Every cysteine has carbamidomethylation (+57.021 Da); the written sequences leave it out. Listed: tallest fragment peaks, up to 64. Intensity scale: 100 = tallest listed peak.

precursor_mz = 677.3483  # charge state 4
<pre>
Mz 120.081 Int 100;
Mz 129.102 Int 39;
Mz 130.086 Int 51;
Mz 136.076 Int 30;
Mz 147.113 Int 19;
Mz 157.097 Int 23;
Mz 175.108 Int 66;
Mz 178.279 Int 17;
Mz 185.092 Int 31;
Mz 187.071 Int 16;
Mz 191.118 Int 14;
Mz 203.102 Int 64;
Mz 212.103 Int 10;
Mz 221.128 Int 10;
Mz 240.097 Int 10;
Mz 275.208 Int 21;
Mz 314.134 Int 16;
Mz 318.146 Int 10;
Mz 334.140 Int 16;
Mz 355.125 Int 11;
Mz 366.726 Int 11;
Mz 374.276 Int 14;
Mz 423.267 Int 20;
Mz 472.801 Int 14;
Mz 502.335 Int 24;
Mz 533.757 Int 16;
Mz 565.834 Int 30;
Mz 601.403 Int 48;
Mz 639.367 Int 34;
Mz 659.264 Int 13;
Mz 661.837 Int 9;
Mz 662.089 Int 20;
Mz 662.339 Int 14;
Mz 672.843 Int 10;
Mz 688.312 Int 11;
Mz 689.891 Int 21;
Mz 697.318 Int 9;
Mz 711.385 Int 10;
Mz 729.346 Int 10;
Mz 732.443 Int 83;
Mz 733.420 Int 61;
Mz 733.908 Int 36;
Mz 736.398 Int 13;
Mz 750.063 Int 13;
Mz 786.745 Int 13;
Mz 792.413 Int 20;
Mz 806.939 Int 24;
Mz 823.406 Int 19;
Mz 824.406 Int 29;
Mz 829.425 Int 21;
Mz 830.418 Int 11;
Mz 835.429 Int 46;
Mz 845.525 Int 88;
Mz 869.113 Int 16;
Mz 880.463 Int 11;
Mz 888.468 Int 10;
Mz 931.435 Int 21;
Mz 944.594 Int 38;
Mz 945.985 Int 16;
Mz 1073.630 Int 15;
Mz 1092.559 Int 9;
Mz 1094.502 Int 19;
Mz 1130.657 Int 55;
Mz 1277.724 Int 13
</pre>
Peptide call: TTEQDLKDYFSTFGEVLMVQVKK (0.99)
Chemical formula: C122H192N28O39S
Precursor error: +0.7 ppm
Intensity explained: 73%
Bonds covered: 20 of 22
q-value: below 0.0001
Taxon: Mus musculus
Order not fixed by the main ion series: Q4-D5, F10-S11
Ion assignments: 147.113 y1, 275.208 y2, 374.276 y3, 502.335 y4, 601.403 y5, 732.443 y6, 366.726 y6 2+, 845.525 y7, 423.267 y7 2+, 944.594 y8, 472.801 y8 2+, 1073.630 y9, 1130.657 y10, 565.834 y10 2+, 1277.724 y11, 639.367 y11 2+, 689.891 y12 2+, 806.939 y14 2+, 888.468 y15 2+, 945.985 y16 2+, 711.385 y18 3+, 792.413 y20 3+, 835.429 y21 3+, 869.113 y22 3+, 203.102 b2, 688.312 b6, 931.435 b8, 1094.502 b9, 129.102 y1-H2O, 130.086 y1-NH3, 185.092 b2-H2O, 314.134 b3-H2O, 175.108 a2, 672.843 precursor-H2O 4+, 187.071 int GE, 334.140 int FGE, 120.081 imm(F), 136.076 imm(Y)

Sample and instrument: The sample is from Mus musculus. Conditions of this sample: material: chromatoid body from testis; genotype: Smg6 germ-cell conditional knockout (Ngn3-Cre); extract: DDX4 immunoprecipitation (chromatoid body isolation). The enzyme used for digestion was trypsin. The instrument was LTQ Orbitrap Elite, and the fragmentation method was HCD.